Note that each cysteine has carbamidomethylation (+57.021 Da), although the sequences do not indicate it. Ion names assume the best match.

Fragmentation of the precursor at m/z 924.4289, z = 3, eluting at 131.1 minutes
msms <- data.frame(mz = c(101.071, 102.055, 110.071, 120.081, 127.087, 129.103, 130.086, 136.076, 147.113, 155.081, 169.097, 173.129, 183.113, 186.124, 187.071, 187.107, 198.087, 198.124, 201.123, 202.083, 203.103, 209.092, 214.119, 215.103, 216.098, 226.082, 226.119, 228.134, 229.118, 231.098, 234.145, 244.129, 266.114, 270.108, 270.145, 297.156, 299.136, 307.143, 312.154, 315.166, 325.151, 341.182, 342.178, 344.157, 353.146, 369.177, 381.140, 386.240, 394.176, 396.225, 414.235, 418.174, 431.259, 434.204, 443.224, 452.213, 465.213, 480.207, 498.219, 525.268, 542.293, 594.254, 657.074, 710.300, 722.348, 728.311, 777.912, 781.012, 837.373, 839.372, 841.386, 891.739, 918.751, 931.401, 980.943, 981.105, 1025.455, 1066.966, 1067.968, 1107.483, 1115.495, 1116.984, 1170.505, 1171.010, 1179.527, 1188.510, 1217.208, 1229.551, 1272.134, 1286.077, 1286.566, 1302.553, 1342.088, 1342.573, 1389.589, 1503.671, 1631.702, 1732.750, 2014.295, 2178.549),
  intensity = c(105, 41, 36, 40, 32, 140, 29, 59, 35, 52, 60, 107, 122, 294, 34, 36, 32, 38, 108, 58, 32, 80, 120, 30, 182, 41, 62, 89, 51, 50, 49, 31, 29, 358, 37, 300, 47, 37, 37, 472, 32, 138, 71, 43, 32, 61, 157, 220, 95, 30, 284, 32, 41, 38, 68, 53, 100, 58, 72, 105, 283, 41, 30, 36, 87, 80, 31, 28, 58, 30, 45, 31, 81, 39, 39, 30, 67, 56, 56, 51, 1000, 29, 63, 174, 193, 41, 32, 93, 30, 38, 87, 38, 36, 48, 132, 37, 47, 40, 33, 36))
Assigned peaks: 147.113 = y1 +K | 234.145 = y2 +S | 394.176 = y3 +C | 465.213 = y4 +A | 594.254 = y5 +E | 722.348 = y6 +K | 837.373 = y7 +D | 1025.455 = y9 +ST | 1188.510 = y10 +Y | 1302.553 = y11 +N | 1389.589 = y12 +S | 1631.702 = y14 +EI | 1732.750 = y15 +T | 931.401 = y16 2+ +E | 980.943 = y17 2+ +V | 1066.966 = y19 2+ +GD | 1115.495 = y20 2+ +P | 1179.527 = y21 2+ +Q | 1286.077 = y23 2+ +NV | 201.123 = b2 +VT | 315.166 = b3 +N | 414.235 = b4 +V | 542.293 = b5 +Q | 129.103 = y1-H2O | 130.086 = y1-NH3 | 1170.505 = y10-H2O | 1171.010 = y21-NH3 2+ | 183.113 = b2-H2O | 297.156 = b3-H2O | 396.225 = b4-H2O | 525.268 = b5-NH3 | 173.129 = a2 | 386.240 = a4 | 918.751 = parent-NH3 3+ | 127.087 = PG-CO internal | 155.081 = PG internal | 186.124 = NV-CO internal | 187.107 = DV-CO internal | 198.087 = TN-H2O internal | 198.124 = QP-CO internal | 202.083 = SN internal | 203.103 = ET-CO internal | 214.119 = NV internal | 215.103 = DV internal | 216.098 = TN internal | 226.119 = QP internal | 228.134 = VQ internal | 229.118 = VE internal | 231.098 = ET internal | 244.129 = DK internal | 270.108 = PGD internal | 342.178 = NVQ internal | 369.177 = PGDV internal | 443.224 = TNVQ internal | 498.219 = PGDVE internal | 101.071 = immonium Q | 102.055 = immonium E | 136.076 = immonium Y
Top hit: VTNVQPGDVETEISNYSTDKEACSK
Probability correct: 99%
Also possible: n/a
PTMs: only the fixed ones | Elemental formula: C114H183N31O47S | Theoretical neutral mass: 2770.2603 Da | Mass error: +1.6 ppm | Matched intensity: 77% | Source protein: Fatty acid synthase (Bm2014, A0A4E9F532) | Protein's organism: Brugia malayi | Measured neutral mass: 2770.265 Da

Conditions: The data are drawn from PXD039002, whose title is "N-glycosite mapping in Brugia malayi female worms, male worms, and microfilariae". Organism(s): Brugia malayi. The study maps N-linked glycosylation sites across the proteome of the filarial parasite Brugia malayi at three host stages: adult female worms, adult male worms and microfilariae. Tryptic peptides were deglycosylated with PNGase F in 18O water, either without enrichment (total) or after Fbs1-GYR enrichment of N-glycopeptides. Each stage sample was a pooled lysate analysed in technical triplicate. Sample details: material: whole worms; time: adult male; treatment: PNGase F deglycosylation in 18O water; extract: total tryptic peptides (no enrichment). Proteolytic enzyme: trypsin. The instrument in this experiment was Q Exactive.